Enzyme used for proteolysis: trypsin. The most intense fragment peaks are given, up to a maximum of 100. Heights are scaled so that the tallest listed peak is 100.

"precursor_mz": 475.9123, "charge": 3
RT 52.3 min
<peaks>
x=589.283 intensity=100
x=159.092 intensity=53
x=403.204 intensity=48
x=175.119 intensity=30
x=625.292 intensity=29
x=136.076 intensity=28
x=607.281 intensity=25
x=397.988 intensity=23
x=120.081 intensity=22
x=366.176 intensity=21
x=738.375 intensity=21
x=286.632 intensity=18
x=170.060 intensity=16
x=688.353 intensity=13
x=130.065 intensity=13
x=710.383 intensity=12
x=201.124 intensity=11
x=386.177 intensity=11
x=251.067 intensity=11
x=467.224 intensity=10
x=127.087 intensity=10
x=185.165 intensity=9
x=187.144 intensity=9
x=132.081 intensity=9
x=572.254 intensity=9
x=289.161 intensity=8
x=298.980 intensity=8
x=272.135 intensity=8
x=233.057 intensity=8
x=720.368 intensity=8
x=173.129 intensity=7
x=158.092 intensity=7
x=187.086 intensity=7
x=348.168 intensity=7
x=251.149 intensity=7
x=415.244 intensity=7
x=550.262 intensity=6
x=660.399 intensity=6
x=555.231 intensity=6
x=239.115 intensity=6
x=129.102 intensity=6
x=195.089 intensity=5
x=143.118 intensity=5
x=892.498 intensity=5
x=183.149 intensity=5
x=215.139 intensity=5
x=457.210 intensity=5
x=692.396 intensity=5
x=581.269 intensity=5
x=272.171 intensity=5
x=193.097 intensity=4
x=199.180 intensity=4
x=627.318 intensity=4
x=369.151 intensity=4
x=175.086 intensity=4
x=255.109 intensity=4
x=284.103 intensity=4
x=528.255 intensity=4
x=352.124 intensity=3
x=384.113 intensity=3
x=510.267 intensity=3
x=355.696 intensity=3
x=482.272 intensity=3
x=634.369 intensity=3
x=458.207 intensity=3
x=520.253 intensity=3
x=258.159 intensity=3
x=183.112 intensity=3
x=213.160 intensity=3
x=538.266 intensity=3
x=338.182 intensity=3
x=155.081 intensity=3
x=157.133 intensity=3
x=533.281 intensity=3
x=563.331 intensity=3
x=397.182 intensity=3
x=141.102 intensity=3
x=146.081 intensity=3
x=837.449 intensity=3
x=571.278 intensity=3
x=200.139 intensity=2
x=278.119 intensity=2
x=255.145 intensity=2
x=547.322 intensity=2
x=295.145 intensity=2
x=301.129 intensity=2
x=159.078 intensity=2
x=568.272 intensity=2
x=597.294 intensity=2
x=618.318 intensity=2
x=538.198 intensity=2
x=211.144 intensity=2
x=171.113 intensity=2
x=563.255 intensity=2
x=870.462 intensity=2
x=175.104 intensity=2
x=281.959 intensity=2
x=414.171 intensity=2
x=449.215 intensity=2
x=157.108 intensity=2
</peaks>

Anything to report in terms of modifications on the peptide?
None to report.

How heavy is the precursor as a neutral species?
First m/z − 1.00728, then × 3: 1424.715 Da.

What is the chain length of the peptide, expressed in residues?
Its length is 12 residues.

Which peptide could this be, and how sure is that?
- DIHTTGLVWNNR	0.99

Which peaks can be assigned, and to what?
175.12 y1 | 289.16 y2 | 403.20 y3 | 589.28 y4 | 295.15 y4++ | 688.35 y5 | 366.18 b3 | 467.22 b4 | 568.27 b5 | 625.29 b6 | 738.38 b7 | 837.45 b8 | 157.11 y1-H2O | 158.09 y1-NH3 | 272.14 y2-NH3 | 386.18 y3-NH3 | 572.25 y4-NH3 | 286.63 y4-NH3++ | 348.17 b3-H2O | 449.22 b4-H2O | 550.26 b5-H2O | 607.28 b6-H2O | 720.37 b7-H2O | 201.12 a2 | 338.18 a3 | 597.29 a6 | 710.38 a7 | 143.12 int. GL-CO | 171.11 int. GL | 185.17 int. LV-CO | 213.16 int. LV | 239.12 int. HT | 251.15 int. IH | 301.13 int. WN | 397.18 int. HTTG | 159.09 immonium W
Probable second peptide in the scan: RNADAVYAFQLR, charge 3, m/z 475.25; its peaks: 528.26 b5 | 563.33 y4 | 627.32 b6 | 634.37 y5